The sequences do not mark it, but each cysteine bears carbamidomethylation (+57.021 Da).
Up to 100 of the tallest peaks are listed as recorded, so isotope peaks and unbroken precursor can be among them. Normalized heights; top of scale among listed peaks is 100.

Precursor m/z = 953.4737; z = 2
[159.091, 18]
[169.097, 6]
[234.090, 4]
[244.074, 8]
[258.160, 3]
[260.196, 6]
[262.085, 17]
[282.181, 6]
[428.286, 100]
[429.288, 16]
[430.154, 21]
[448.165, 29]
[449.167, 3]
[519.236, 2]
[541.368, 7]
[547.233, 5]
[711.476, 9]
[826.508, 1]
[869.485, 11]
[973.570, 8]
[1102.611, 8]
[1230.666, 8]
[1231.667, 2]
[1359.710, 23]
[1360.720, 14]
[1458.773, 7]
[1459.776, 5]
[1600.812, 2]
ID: CTWVEQEFDGLIPALK
Estimated confidence: 99%
Not ruled out: none
Mods: only the fixed ones; Chemical formula: C87H132N20O26S; Error: -0.7 ppm; Residues whose order the peaks leave open: C1-T2, G10-L11, P13-A14, L15-K16
Fragment matches: 260.20 = y2, 428.29 = y4, 541.37 = y5, 711.48 = y7, 826.51 = y8, 973.57 = y9, 1102.61 = y10, 1230.67 = y11, 1359.71 = y12, 1458.77 = y13, 262.09 = b2, 448.17 = b3, 547.23 = b4, 244.07 = b2-H2O, 430.15 = b3-H2O, 234.09 = a2, 519.24 = a4, 169.10 = internal PA, 282.18 = internal IPA, 449.17 = internal EFDG, 159.09 = W immonium, 429.29 = y4+i, 1231.67 = y11+i, 1360.72 = y12+i, 1459.78 = y13+i

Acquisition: organism=Pseudomonas putida KT2440. Sample conditions: strain: PaW85 (KT2440 isogenic); material: whole cells; genotype: wild type; medium: M9 glucose + casamino acids; time: mid-log phase. Digestion was done with trypsin. Instrument | LTQ Orbitrap XL.